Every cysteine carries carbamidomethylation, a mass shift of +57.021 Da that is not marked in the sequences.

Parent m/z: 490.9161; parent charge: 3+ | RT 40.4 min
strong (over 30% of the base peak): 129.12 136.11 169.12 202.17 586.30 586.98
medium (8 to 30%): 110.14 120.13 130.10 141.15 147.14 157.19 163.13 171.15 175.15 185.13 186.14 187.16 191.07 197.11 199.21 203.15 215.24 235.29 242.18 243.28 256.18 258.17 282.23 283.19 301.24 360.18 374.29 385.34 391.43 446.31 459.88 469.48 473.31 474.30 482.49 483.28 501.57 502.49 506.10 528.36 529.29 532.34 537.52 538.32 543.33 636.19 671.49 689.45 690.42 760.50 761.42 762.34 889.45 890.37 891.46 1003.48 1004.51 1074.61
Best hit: SNVPALEACPQ(deam)KR - fairly confident
Elemental formula: C61H103N19O21S; Mass error: -2.2 ppm; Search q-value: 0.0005; Measured neutral mass: 1469.726 Da; Order not fixed by the main ion series: S1-N2, C9-K12
Labelled peaks: 157.19 is y(1)-H2O+; 175.15 is y(1)+; 185.13 is b(2)-NH3+; 202.17 is b(2)+; 301.24 is b(3)+; 469.48 is b(5)+; 537.52 is y(9)++; 586.30 is y(10)++; 671.49 is y(5)-H2O+; 689.45 is y(5)+; 760.50 is y(6)+; 889.45 is y(7)+

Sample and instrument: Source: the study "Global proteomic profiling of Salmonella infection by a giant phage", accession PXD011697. Recorded for this sample: organism: Salmonella enterica serovar Typhimurium; material: cells; medium: M9CA medium with glucose. Digestion protease: trypsin. Acquisition instrument: Orbitrap Fusion Lumos. Fragment masses are of low resolution, good to about 0.5 m/z.